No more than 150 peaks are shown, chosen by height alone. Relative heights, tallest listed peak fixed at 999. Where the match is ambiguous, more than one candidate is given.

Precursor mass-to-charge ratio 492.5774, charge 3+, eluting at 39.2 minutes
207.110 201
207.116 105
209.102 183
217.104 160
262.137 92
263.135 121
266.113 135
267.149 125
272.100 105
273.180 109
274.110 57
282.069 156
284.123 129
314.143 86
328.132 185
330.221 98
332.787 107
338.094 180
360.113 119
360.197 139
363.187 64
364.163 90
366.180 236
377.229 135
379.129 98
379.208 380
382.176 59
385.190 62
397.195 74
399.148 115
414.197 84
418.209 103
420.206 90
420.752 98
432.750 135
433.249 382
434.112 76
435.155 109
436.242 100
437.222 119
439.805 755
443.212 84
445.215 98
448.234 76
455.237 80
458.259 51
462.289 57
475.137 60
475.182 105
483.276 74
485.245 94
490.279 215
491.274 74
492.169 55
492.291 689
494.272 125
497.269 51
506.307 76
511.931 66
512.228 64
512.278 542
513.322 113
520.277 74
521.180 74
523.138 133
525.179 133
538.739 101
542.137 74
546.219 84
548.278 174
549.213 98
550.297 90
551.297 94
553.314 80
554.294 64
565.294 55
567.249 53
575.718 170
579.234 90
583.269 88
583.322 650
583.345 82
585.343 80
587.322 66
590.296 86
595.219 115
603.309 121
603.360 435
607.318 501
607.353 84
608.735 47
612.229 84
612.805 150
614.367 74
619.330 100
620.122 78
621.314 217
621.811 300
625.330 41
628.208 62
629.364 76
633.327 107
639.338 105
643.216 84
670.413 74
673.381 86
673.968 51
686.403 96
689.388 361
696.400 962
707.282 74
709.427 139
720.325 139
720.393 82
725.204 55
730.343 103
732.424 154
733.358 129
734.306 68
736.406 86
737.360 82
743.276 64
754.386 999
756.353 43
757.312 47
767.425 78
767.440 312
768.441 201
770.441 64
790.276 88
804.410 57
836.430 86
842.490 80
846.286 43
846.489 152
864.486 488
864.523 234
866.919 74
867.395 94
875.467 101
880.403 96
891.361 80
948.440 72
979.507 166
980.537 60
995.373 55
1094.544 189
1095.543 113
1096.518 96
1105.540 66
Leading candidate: SFFDDPALAHLDK (confidence 0.99)
Modifications: none
Formula: C68H98N16O21
Calculated mass: 1474.7092 Da
Mass error: +0.8 ppm
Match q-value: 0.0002
Protein match: TetR-family transcriptional regulator (CCNA_03296, A0A0H3CCR9)
Residues: 147-159
Protein's organism: Caulobacter vibrioides
Neutral mass: 1474.710 Da
Fragment ions: 207.110 [a2], 262.137 [y2], 284.123 [internal DPA], 364.163 [b3-18], 382.176 [b3], 399.148 [internal DDPA], 432.750 [y8^2+], 475.182 [internal FDDP], 490.279 [internal PALAH], 494.272 [y4-18], 512.278 [y4], 583.322 [y5], 603.360 [internal PALAHL], 612.229 [b5], 612.805 [y11-17^2+], 621.314 [y11^2+], 621.811 [y11^2+ iso1], 696.400 [y6], 767.440 [y7], 768.441 [y7 iso1], 846.489 [y8-18], 864.486 [y8], 979.507 [y9], 1094.544 [y10], 1095.543 [y10 iso1]

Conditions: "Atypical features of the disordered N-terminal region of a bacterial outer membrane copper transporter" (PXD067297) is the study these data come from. The analysed material came from Caulobacter vibrioides NA1000. Experimental condition: strain: NA1000; medium: PYE. Proteins were digested with trypsin. Run on timsTOF Pro.